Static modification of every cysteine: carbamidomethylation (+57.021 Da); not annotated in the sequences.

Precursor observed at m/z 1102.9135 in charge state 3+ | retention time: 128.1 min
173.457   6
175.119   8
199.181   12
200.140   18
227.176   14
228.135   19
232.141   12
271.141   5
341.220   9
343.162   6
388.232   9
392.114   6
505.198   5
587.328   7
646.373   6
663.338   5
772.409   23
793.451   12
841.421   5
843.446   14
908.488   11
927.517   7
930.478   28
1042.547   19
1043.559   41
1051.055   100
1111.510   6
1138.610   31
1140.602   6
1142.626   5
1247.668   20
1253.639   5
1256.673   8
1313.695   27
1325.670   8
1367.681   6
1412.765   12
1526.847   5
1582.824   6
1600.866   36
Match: NILEETKVDPAN(+0.98)IDEVIVGNVLSAGQAQGVGR
Confidence: medium, 80%
Also possible: NILEETKVDPANIDEVIVGNVLSAGQAQGVGR isolated at M+1 [very low, 10%]
The 1 Da shift has two readings: isotope or deamidation.
Source protein: Acetyl-CoA C-acetyltransferase (atoB, D5RE94)
Protein's organism: Fusobacterium nucleatum
Neutral mass: 3305.719 Da
Peaks accounted for, assuming the first:
  1043.559 y11
  930.478 y10
  1313.695 y14
  772.409 y8
  1042.547 b9
  228.135 b2
  200.140 a2
  227.176 int(IL)
  843.446 y9
  1412.765 y15
  232.141 y2
  199.181 int(IL-CO)
  341.220 b3
  388.232 y4
  1325.670 b12
  1256.673 y13
  175.119 y1
  587.328 y6
  927.517 b8
  1142.626 y12
  663.338 b12(2+)
  271.141 int(VGN)

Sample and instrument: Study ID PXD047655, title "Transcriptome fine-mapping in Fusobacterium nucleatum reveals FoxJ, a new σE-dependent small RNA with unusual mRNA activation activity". The biological material was derived from Fusobacterium nucleatum subsp. nucleatum ATCC 23726. Recorded for this sample: strain: ATCC 23726; material: cells; genome: NZ_CP028109.1. The digesting enzyme was trypsin. Acquisition details: instrument Orbitrap Fusion, fragmentation HCD.